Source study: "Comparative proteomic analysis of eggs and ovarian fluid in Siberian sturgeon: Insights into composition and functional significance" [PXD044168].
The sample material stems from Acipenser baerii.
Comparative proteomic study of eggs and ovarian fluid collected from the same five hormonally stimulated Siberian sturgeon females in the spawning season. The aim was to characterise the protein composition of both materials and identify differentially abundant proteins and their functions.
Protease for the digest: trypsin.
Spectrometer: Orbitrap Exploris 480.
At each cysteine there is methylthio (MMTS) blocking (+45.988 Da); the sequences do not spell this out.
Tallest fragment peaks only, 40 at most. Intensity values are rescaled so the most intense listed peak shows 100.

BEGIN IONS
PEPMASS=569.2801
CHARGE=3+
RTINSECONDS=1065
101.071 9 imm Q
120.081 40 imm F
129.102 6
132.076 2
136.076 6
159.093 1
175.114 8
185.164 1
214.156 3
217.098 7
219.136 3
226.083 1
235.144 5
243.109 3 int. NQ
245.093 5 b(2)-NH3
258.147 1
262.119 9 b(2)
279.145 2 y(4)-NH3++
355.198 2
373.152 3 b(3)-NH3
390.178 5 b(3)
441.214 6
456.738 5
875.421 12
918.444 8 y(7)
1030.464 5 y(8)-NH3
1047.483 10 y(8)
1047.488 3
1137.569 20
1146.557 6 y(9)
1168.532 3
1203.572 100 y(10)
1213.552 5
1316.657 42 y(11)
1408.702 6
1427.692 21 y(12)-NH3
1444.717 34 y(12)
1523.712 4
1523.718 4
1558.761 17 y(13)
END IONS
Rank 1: FNQIGVENTEENRR
P(correct): 99%
Modifications: none; Calculated monoisotopic mass: 1704.8180 Da; Bond coverage: 7 of 13; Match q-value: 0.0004; Measured neutral mass: 1704.818 Da